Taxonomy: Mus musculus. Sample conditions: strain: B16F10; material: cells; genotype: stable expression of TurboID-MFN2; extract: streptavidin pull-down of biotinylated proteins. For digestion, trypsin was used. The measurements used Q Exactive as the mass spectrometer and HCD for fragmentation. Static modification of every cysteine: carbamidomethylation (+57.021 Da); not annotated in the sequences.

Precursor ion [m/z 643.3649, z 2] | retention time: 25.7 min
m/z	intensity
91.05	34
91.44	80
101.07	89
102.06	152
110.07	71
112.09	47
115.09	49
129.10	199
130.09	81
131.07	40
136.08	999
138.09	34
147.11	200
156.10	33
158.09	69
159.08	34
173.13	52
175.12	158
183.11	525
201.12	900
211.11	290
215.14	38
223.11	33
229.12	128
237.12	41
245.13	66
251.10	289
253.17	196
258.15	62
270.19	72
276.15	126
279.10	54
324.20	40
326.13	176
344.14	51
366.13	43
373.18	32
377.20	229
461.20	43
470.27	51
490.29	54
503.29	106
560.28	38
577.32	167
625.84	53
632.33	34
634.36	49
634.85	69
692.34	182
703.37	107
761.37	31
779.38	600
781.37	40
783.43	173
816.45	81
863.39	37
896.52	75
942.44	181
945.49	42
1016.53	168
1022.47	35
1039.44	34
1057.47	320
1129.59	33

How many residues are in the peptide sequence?
A total of 11 residues.

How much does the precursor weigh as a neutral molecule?
Multiplying (m/z − 1.00728) by 2 gives a neutral mass of 1284.715 Da.

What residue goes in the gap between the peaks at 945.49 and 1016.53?
Gap 71.04: alanine (A), residue mass 71.04.

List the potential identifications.
LRAEIAEIQSR, probability 99%

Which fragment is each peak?
101.07 is imm Q; 102.06 is imm E; 112.09 is imm R-NH3; 158.09 is y1-NH3; 175.12 is y1; 245.13 is y2-NH3; 253.17 is b2-NH3; 270.19 is b2; 324.20 is b3-NH3; 373.18 is y3-NH3; 470.27 is b4; 503.29 is y4; 632.33 is y5; 634.36 is p-H2O²⁺; 634.85 is p-NH3²⁺; 703.37 is y6; 783.43 is b7; 816.45 is y7; 896.52 is b8; 945.49 is y8; 1016.53 is y9
Looks chimeric with: EVDYSDSLTEK (2+), giving 147.11 is y1; 229.12 is b2; 276.15 is y2; 344.14 is b3; 377.20 is y3; 490.29 is y4; 577.32 is y5; 692.34 is y6; 779.38 is y7; 942.44 is y8; 1057.47 is y9